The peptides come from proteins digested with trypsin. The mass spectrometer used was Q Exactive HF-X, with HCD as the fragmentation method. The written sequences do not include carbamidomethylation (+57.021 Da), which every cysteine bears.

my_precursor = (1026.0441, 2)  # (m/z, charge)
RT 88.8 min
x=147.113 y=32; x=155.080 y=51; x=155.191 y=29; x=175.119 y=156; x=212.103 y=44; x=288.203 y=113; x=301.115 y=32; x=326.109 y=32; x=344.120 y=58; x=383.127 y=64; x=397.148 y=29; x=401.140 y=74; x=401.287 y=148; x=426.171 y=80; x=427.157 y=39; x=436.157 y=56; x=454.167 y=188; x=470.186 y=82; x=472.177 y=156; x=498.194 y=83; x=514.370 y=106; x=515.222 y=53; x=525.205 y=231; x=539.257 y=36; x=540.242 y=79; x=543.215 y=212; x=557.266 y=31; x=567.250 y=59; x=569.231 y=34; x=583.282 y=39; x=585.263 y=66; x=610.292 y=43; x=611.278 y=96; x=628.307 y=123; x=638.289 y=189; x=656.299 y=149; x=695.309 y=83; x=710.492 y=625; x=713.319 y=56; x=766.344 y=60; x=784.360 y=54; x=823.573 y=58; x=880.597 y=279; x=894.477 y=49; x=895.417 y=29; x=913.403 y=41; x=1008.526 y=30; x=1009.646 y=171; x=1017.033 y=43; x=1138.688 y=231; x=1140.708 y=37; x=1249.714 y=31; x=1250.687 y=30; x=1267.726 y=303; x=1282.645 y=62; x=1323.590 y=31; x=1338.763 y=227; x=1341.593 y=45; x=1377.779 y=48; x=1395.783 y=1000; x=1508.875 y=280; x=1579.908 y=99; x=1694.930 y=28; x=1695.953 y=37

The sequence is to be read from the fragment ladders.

The 2+ precursor at m/z 1026.0441 corresponds to a neutral mass of 2050.074 Da.

Stepping through the y ions from the C-terminus, beginning from water plus a proton (19.018):
y1 175.119: +156.101 = R
y2 288.203: +113.084 = L/I
y3 401.287: +113.084 = L/I
y4 514.370: +113.083 = L/I
y6 710.492: +196.122 = possibly P + V
y7 823.573: +113.081 = L/I
y8 880.597: +57.024 = G
y9 1009.646: +129.049 = E
y10 1138.688: +129.042 = E
y11 1267.726: +129.038 = E
y12 1338.763: +71.037 = A
y13 1395.783: +57.020 = G
y14 1508.875: +113.092 = L/I
y15 1579.908: +71.033 = A
y16 1694.930: +115.022 = D
From the end of the y ladder to the whole peptide (MH+): 356.15 = residues not identified by this step

With a proton (1.007) as the starting point, the b ladder from the N-terminus reads:
b 472.177: +471.170 = residues not identified by this step
b 543.215: +71.038 = A
b 656.299: +113.084 = L/I
b 713.319: +57.020 = G
b 784.360: +71.041 = A
b 913.403: +129.043 = E
b 1341.593: +428.190 = residues not identified by this step

Combined: <gap 356.15>DALGAEEEGL<gap 196.122>LLLR. These steps give only the mass of each gap. L = Leu or Ile.

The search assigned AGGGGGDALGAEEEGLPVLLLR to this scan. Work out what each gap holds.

356.15 = AGGGGG (calculated 356.144)
196.122 = PV (calculated 196.121)
The peptide's calculated mass is 2050.069 Da.

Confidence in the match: firm
Identified fragments: 175.119 is y1 | 288.203 is y2 | 301.115 is int GGDA | 401.287 is y3 | 454.167 is b7-H2O | 472.177 is b7 | 514.370 is y4 | 515.222 is a8 | 525.205 is b8-H2O | 543.215 is b8 | 628.307 is a9 | 638.289 is b9-H2O | 656.299 is b9 | 695.309 is b10-H2O | 710.492 is y6 | 713.319 is b10 | 766.344 is b11-H2O | 784.360 is b11 | 823.573 is y7 | 880.597 is y8 | 913.403 is b12 | 1009.646 is y9 | 1017.033 is precursor-H2O^2 | 1138.688 is y10 | 1249.714 is y11-H2O | 1250.687 is y11-NH3 | 1267.726 is y11 | 1323.590 is b16-H2O | 1338.763 is y12 | 1341.593 is b16 | 1377.779 is y13-H2O | 1395.783 is y13 | 1508.875 is y14 | 1579.908 is y15 | 1694.930 is y16